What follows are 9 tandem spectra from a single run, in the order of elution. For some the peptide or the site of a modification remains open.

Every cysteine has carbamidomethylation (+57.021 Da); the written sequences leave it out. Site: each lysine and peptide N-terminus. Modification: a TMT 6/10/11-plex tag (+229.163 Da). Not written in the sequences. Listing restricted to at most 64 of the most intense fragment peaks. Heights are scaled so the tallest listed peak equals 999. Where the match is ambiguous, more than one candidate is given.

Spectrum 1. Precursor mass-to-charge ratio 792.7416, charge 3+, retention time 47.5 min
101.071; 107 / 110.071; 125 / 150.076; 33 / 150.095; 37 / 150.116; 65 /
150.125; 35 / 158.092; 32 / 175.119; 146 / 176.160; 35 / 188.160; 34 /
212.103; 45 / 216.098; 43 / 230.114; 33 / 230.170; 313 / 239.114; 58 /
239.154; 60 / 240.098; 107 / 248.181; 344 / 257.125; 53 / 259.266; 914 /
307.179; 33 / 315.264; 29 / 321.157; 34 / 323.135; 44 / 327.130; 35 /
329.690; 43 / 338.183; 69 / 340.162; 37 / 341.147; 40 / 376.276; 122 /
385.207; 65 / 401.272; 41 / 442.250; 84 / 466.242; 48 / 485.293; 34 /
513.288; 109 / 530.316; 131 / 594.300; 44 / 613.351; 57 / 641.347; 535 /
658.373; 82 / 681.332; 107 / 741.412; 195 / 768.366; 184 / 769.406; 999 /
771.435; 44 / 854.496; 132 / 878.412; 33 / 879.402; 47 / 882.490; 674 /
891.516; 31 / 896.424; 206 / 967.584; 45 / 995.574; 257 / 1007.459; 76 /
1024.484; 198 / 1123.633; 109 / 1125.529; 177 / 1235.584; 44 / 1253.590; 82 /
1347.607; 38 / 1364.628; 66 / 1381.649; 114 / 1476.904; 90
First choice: no reliable match

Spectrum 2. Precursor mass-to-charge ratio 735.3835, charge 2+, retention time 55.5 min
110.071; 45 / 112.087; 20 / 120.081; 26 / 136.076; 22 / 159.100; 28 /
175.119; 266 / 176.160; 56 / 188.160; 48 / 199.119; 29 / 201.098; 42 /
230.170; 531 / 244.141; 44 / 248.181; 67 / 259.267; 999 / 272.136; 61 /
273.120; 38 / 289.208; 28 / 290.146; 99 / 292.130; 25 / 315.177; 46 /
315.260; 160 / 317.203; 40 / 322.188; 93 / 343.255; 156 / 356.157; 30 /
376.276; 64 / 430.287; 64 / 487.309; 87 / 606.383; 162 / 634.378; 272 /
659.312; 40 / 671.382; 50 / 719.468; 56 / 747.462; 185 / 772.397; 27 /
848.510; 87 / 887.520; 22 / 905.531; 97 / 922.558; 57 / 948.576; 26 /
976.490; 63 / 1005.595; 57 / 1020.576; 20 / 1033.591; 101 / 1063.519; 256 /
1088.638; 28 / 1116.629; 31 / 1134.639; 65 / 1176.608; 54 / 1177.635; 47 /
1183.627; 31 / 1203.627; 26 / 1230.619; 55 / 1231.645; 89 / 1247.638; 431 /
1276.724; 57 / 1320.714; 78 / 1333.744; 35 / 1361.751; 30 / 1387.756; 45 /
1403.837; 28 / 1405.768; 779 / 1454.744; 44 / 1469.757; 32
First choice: ISGFITGQM(ox)N(deam)R
Probability correct: 0.90
Next best: none
Monoisotopic mass: 1468.7547 Da
Mass error: -1.5 ppm
Species: Bacillus subtilis
What each peak is: 112.087 immonium R-NH3, 120.081 immonium F, 175.119 y1+, 230.170 tag ion, 272.136 y2-H2O+, 273.120 y2-NH3+, 290.146 y2+, 292.130 int. SGF, 315.260 a1+, 343.255 b1+, 430.287 b2+, 487.309 b3+, 606.383 a4+, 634.378 b4+, 659.312 y6-CH4SO+, 719.468 a5+, 747.462 b5+, 772.397 y7-CH4SO+, 848.510 b6+, 887.520 b7-H2O+, 905.531 b7+, 976.490 y9-CH4SO+, 1005.595 a8+, 1033.591 b8+, 1063.519 y10-CH4SO+, 1116.629 b9-CH4SO+, 1469.757 prec+

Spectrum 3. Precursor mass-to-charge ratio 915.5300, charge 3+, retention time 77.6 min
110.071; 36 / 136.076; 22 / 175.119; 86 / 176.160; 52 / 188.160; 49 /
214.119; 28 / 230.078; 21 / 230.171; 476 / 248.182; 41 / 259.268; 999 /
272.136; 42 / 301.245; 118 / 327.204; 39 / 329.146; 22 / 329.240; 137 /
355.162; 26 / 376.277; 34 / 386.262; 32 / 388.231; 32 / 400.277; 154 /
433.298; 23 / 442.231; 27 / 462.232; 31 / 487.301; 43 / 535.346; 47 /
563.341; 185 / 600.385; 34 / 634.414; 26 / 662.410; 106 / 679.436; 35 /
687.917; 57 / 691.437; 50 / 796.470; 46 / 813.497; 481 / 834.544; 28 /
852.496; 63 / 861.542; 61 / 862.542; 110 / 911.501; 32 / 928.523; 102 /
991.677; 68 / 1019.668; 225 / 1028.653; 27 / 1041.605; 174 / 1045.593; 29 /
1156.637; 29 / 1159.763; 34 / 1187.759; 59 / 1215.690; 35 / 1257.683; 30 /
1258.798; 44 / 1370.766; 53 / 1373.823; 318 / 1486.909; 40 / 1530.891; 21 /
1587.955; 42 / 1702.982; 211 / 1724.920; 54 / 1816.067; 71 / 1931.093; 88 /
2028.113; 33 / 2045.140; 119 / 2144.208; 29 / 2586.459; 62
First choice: VAYVKPAADLTDLN(deam)NVIVVNR at M+1
Probability correct: 0.90
Next best: none
Monoisotopic mass: 2742.5686 Da
Species: Bacillus subtilis
What each peak is: 136.076 immonium Y, 175.119 y1+, 214.119 int. NV, 230.078 int. N(deam)N, 230.171 tag ion, 272.136 y2-NH3+, 301.245 a1+, 327.204 int. NVI, 329.146 int. N(deam)NV, 329.240 b1+, 355.162 int. PAAD, 388.231 y3+, 400.277 b2+, 442.231 int. LN(deam)NV, 487.301 y4+, 535.346 a3+, 563.341 b3+, 600.385 y5+, 634.414 a4+, 662.410 b4+, 691.437 int. AYVK, 796.470 y7-NH3+, 813.497 y7+, 911.501 y8-NH3+, 928.523 y8+, 991.677 a5+, 1019.668 b5+, 1041.605 y9+, 1156.637 y10+, 1159.763 a7+, 1187.759 b7+, 1257.683 y11+, 1258.798 b8+, 1370.766 y12+, 1373.823 b9+, 1486.909 b10+, 1587.955 b11+, 1702.982 b12+, 1724.920 y16+, 1816.067 b13+, 1931.093 b14+, 2028.113 b15-NH3+, 2045.140 b15+, 2144.208 b16+

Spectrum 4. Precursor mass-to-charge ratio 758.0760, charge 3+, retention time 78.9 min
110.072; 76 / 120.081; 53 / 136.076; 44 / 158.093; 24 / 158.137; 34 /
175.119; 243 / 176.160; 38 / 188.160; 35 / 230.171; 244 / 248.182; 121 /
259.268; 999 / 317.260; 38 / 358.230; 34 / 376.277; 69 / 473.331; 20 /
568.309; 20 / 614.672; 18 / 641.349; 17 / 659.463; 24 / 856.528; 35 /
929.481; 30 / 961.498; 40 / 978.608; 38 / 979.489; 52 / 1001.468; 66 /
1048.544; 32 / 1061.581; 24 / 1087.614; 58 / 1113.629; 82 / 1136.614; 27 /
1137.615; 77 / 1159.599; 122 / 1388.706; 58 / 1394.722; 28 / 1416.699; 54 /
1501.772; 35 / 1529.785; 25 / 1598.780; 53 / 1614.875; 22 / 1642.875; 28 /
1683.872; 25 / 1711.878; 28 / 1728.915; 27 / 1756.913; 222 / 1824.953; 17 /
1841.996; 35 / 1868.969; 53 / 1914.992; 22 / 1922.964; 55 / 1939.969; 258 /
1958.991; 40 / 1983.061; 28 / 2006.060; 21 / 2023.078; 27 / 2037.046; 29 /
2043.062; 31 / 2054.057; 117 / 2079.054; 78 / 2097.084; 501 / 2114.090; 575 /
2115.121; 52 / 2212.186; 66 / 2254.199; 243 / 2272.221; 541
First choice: QFCKDQELLNILDR, carrying a sodium ion in place of a proton (+21.982 Da) at an undetermined site
Probability correct: 0.90
Next best: none
Species: Bacillus subtilis
What each peak is: 120.081 immonium F, 158.093 y1-NH3+, 175.119 y1+, 230.171 tag ion, 358.230 b1+, 856.528 y7+, 1113.629 y9+, 1136.614 prec++, 1159.599 b5+, 1388.706 a7+, 1416.699 b7+, 1529.785 b8+, 1614.875 a9+, 1642.875 b9+, 1728.915 a10+, 1756.913 b10+, 1914.992 y13+, 2272.221 prec+

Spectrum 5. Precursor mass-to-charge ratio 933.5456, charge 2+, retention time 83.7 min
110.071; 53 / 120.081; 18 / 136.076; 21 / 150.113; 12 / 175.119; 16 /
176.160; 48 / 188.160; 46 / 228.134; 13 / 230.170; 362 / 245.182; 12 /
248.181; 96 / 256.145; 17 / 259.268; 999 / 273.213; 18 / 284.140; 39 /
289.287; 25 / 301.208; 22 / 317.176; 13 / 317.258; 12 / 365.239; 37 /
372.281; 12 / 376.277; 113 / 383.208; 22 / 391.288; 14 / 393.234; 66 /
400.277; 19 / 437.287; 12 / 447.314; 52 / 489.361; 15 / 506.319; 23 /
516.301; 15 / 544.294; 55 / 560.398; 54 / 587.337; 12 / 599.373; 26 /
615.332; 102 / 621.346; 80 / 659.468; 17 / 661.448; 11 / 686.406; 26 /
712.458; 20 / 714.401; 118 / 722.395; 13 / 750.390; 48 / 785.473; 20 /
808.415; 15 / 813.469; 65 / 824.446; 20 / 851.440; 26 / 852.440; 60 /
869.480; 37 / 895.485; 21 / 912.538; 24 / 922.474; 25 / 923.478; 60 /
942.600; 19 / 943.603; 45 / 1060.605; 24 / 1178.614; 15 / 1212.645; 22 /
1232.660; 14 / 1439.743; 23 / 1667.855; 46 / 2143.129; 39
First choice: YIDETAPWVLAK at M+2
Probability correct: 0.90
Next best: none
Monoisotopic mass: 1863.0548 Da
Species: Bacillus subtilis
What each peak is: 136.076 immonium Y, 230.170 tag ion, 365.239 a1+, 376.277 y1+, 393.234 b1+, 447.314 y2+, 506.319 b2+, 560.398 y3+, 621.346 b3+, 659.468 y4+, 722.395 a4+, 750.390 b4+, 851.440 b5+, 852.440 b5+ isotope, 922.474 b6+, 923.478 b6+ isotope, 942.600 y6+, 943.603 y6+ isotope

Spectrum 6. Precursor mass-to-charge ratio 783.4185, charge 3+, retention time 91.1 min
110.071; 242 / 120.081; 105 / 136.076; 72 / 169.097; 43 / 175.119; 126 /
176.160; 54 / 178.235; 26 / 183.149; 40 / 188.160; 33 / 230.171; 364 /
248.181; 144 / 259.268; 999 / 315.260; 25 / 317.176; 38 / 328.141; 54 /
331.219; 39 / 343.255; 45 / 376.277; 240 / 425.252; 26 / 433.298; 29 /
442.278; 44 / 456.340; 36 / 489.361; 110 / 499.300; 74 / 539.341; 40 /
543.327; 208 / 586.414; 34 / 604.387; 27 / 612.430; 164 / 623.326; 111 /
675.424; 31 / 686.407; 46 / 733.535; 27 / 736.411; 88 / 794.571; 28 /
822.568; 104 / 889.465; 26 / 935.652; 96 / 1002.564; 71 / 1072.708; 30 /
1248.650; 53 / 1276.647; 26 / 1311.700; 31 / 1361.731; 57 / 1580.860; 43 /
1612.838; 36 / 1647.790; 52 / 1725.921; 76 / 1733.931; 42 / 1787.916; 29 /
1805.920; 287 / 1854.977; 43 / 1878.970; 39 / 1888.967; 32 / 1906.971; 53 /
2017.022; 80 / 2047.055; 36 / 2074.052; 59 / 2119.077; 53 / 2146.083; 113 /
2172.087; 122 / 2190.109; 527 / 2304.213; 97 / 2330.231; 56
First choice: TYEILGSGGFLLTSDTPAVR with a sodium ion in place of a proton (+21.982 Da); the site is not settled
Probability correct: 0.40
Next best: none
What each peak is: 120.081 immonium F, 136.076 immonium Y, 175.119 y1+, 230.171 tag ion, 331.219 b1+, 425.252 y4-NH3+, 442.278 y4+, 543.327 y5+, 623.326 b3+, 736.411 b4+, 1612.838 y16+, 1725.921 y17+, 1787.916 b15-H2O+, 1805.920 b15+, 1854.977 y18+, 1878.970 a16+, 1888.967 b16-H2O+, 1906.971 b16+

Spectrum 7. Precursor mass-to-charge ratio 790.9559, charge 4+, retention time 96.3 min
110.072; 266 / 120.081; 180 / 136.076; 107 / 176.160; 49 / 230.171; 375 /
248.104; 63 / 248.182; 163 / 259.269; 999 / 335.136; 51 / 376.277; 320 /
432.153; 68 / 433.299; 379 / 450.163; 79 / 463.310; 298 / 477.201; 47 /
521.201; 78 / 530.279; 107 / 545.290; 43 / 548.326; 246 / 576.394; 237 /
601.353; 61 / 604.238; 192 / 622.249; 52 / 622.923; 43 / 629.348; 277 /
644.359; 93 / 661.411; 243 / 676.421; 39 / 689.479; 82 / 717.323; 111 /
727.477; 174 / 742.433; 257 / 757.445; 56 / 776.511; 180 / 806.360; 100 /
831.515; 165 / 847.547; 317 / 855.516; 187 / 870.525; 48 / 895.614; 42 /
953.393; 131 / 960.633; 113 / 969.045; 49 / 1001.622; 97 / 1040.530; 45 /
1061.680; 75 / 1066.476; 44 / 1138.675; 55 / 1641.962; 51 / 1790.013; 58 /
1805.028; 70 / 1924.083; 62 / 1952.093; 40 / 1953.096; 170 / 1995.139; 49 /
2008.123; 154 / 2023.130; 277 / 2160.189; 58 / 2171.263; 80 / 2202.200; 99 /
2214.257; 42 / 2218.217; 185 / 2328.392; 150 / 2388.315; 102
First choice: GENVILLGEDKYFAH(ox)GLGILNGK
Probability correct: 0.45
Next best: none
What each peak is: 110.072 immonium H, 120.081 immonium F, 136.076 immonium Y, 230.171 tag ion, 376.277 y1+, 433.299 y2+, 530.279 b3+, 601.353 a4+, 629.348 b4+, 742.433 b5+, 855.516 b6+, 969.045 b13++, 1790.013 b12+, 2008.123 b14+, 2218.217 b16+, 2388.315 b18+

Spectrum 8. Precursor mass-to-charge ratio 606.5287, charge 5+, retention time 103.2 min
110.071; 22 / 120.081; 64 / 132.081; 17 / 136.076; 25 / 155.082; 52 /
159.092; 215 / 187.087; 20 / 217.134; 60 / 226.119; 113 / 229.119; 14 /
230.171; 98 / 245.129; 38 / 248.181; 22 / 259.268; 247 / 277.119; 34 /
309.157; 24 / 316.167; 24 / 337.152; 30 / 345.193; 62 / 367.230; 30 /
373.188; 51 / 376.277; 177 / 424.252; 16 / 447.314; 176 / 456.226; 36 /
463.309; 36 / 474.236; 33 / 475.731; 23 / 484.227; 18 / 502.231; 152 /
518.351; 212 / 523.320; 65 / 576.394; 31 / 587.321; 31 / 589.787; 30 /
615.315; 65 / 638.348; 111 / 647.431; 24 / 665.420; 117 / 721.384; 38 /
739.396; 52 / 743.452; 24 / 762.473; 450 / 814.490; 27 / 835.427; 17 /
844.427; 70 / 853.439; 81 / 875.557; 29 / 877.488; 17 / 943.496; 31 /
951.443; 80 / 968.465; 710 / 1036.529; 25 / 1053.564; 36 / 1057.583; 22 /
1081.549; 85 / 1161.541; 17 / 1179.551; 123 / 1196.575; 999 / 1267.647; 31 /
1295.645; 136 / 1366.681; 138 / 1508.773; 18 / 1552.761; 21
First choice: HGVDTNDIDVAWVPGAFEIPFAAK at M+1
Probability correct: 0.98
Next best: none
Monoisotopic mass: 3026.5908 Da
Species: Bacillus subtilis
What each peak is: 110.071 immonium H, 120.081 immonium F, 155.082 int. PG, 159.092 immonium W, 217.134 int. PF-CO, 226.119 int. PGA, 229.119 int. DI, 230.171 tag ion, 245.129 int. PF, 277.119 int. FE, 316.167 int. PFA, 367.230 b1+, 373.188 int. PGAF, 376.277 y1+, 424.252 b2+, 447.314 y2+, 475.731 b7-H2O++, 502.231 int. PGAFE, 518.351 y3+, 523.320 b3+, 589.787 b9-H2O++, 615.315 int. PGAFEI, 638.348 b4+, 665.420 y4+, 721.384 b5-H2O+, 739.396 b5+, 762.473 y5+, 835.427 b6-H2O+, 853.439 b6+, 875.557 y6+, 951.443 b7-NH3+, 968.465 b7+, 1081.549 b8+, 1179.551 b9-NH3+, 1196.575 b9+, 1267.647 a10+, 1295.645 b10+, 1366.681 b11+, 1552.761 b12+

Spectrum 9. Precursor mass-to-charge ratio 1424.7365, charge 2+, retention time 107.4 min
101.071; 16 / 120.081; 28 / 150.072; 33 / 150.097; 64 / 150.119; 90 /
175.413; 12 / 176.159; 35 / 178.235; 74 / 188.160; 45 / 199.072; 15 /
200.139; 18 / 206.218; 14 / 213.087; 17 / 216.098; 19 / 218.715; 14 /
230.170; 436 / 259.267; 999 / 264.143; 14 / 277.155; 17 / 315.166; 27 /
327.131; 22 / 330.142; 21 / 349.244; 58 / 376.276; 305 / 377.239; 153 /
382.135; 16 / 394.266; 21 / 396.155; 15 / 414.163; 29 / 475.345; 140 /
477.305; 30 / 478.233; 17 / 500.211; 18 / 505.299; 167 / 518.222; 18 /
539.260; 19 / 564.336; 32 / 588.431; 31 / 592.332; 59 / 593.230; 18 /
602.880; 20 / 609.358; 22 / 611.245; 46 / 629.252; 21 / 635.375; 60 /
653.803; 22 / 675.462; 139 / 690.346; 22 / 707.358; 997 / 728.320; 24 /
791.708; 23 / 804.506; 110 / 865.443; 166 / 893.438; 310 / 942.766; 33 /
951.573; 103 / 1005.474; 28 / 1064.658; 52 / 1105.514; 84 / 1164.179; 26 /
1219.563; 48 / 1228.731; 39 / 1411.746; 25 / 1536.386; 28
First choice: FQSDWPN(deam)NSSQVYLFESLVK at M+1
Probability correct: 0.90
Next best: none
Monoisotopic mass: 2846.4533 Da
Species: Bacillus subtilis
What each peak is: 101.071 immonium Q, 120.081 immonium F, 213.087 int. PN(deam), 216.098 int. QS, 230.170 tag ion, 277.155 int. YL, 315.166 int. SQV, 327.131 int. PN(deam)N, 349.244 a1+, 376.276 y1+, 377.239 b1+, 414.163 int. PN(deam)NS, 475.345 y2+, 477.305 a2+, 478.233 int. SQVY, 505.299 b2+, 564.336 a3+, 588.431 y3+, 592.332 b3+, 629.252 int. PN(deam)NSSQ, 675.462 y4+, 707.358 b4+, 804.506 y5+, 865.443 a5+, 893.438 b5+, 951.573 y6+, 1064.658 y7+, 1105.514 b7+, 1219.563 b8+

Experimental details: Sample: Bacillus subtilis PY79. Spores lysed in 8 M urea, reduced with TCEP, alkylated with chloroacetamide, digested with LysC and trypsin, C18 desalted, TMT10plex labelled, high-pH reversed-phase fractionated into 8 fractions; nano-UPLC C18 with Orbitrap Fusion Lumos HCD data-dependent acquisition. Recorded for this sample: strain: PY79; material: mature spores; extract: high pH reversed-phase peptide fraction; fraction: 5. Cleaved with trypsin.